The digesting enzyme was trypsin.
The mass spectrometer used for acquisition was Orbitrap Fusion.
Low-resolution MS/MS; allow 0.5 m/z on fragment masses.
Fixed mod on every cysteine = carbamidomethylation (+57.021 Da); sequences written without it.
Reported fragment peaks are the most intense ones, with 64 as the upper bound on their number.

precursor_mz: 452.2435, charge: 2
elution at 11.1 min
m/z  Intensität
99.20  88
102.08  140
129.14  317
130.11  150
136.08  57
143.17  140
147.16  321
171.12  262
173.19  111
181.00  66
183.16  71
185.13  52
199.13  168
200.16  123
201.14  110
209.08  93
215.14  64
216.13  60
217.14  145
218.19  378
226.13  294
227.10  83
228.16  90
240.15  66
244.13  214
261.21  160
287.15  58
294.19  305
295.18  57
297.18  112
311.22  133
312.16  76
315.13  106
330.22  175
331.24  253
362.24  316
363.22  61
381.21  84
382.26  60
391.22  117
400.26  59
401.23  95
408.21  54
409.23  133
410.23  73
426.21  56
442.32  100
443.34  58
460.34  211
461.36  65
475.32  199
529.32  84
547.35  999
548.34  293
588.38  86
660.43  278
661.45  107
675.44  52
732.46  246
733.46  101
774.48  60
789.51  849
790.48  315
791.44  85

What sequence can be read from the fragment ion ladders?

Precursor neutral mass is 902.472 Da (m/z 452.2435, charge state 2+).

The y series is read from the C-terminus and starts from water plus a proton (19.018):
y1 147.16: +128.14 = K/Q
y2 218.19: +71.03 = A
y3 331.24: +113.05 = L/I
y4 460.34: +129.10 = E
y5 547.35: +87.01 = S
y6 660.43: +113.08 = L/I
y7 774.48: +114.05 = N
Interval from the last y ion to the full peptide (MH+): 129.00 = E

Peptide match ENISELAK; calc. mass 902.471 Da. These steps cannot tell L from I or K from Q.

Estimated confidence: almost certain, 99%
Matched peaks:
a1 102.08
y1-H2O 129.14
y1 147.16
y2 218.19
b2-H2O 226.13
b2 244.13
y3 331.24
b4-H2O 426.21
y4-H2O 442.32
y4 460.34
y4 13C 461.36
y5-H2O 529.32
y5 547.35
y5 13C 548.34
y6 660.43
y6 13C 661.45
y7 774.48